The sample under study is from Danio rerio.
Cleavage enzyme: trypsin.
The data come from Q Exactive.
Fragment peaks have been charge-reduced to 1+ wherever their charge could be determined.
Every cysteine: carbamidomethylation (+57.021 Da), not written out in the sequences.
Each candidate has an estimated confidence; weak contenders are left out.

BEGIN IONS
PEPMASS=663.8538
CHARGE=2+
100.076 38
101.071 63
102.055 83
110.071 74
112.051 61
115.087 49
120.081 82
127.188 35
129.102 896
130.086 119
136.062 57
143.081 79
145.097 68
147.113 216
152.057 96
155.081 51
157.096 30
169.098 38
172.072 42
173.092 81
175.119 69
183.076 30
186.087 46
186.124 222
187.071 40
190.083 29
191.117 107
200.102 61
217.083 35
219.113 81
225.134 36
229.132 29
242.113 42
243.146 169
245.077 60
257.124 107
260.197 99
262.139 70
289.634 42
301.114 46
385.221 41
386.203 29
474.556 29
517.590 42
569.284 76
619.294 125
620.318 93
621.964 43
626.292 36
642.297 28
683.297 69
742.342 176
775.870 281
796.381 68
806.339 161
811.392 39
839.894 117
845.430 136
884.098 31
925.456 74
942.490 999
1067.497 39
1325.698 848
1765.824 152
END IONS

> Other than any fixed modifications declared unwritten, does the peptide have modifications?
The answer is no.

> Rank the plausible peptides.
1. AAGGKPPSTGNEIK 0.99

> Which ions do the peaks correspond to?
{"102.055": "imm E", "115.087": "a2", "129.102": "y1-H2O", "130.086": "y1-NH3", "143.081": "b2", "147.113": "y1", "186.087": "int(AGG)", "200.102": "b3", "243.146": "int(GGK)", "257.124": "b4", "260.197": "y2", "301.114": "int(GNE)", "385.221": "b5", "845.430": "y8", "925.456": "y9-NH3", "942.490": "y9", "1067.497": "b12"}

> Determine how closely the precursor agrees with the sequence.
From the calculated m/z, 663.8542, an error of -0.7 ppm follows.

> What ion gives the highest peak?
m/z 942.490 = y9; the last 9 residues (PPSTGNEIK), charge 1+.

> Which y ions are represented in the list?
y1, y2, y8 and y9.